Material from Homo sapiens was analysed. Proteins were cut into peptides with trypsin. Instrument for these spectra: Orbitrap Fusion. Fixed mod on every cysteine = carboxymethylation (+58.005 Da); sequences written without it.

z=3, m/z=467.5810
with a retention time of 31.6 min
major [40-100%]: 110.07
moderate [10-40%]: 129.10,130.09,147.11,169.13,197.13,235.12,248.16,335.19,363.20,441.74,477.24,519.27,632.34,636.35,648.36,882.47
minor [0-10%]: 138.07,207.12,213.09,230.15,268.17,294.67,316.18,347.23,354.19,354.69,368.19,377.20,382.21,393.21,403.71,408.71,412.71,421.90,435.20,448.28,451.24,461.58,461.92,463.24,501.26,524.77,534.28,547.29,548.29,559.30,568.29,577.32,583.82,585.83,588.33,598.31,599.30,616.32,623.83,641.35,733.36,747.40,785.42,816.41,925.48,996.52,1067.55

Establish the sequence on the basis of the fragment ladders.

For precursor m/z 467.5810 and charge 3+: neutral mass 1399.721 Da.

y ions, from the C-terminus, starting at water plus a proton (19.018):
y1 147.11: +128.09 = K
y2 248.16: +101.05 = T
y3 335.19: +87.03 = S
y4 448.28: +113.09 = L/I
y5 577.32: +129.04 = E
y6 648.36: +71.04 = A
y7 785.42: +137.06 = H
y8 882.47: +97.05 = P
y9 996.52: +114.05 = N
y10 1067.55: +71.03 = A
Delta (MH+ - last y): 333.18 = a gap of unknown composition

Take a proton (1.007) as the start and read the b series from the N-terminus:
b2 235.12: +234.11 = a gap that could be A + Y, or F + S, or H + P
b 519.27: +284.15 = a gap that could be Q + R
b 616.32: +97.05 = P

Between the cleavages of b 235.12 and y 1067.55, by the precursor mass: 99.07 = V

Sequence with mass gaps: [234.11 Da]VANPHAELSTK. Each L may be isoleucine.

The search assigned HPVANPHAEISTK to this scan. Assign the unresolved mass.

234.11: HP, 234.112 by calculation
Total: 1399.721 Da calculated, 1399.721 Da from the precursor.

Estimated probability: 0.99
Assigned peaks:
mz,ion
147.11,y1
248.16,y2
335.19,y3
448.28,y4
577.32,y5
648.36,y6
785.42,y7
393.21,y7 2+
882.47,y8
441.74,y8 2+
996.52,y9
1067.55,y10
534.28,y10 2+
583.82,y11 2+
632.34,y12 2+
421.90,y12 3+
235.12,b2
519.27,b5
616.32,b6
377.20,b7 2+
412.71,b8 2+
477.24,b9 2+
129.10,y1-H2O
130.09,y1-NH3
230.15,y2-H2O
623.83,y12-NH3 2+
316.18,b3-H2O
501.26,b5-H2O
598.31,b6-H2O
368.19,b7-H2O 2+
403.71,b8-H2O 2+
524.77,b10-H2O 2+
568.29,b11-H2O 2+
207.12,a2
588.33,a6
461.58,precursor-H2O 3+
169.13,int(PV-CO)
197.13,int(PV)
268.17,int(PVA)
382.21,int(PVAN)
435.20,int(PHAE)
548.29,int(PHAEI)
110.07,imm(H)
461.92,precursor-H2O 3+ iso1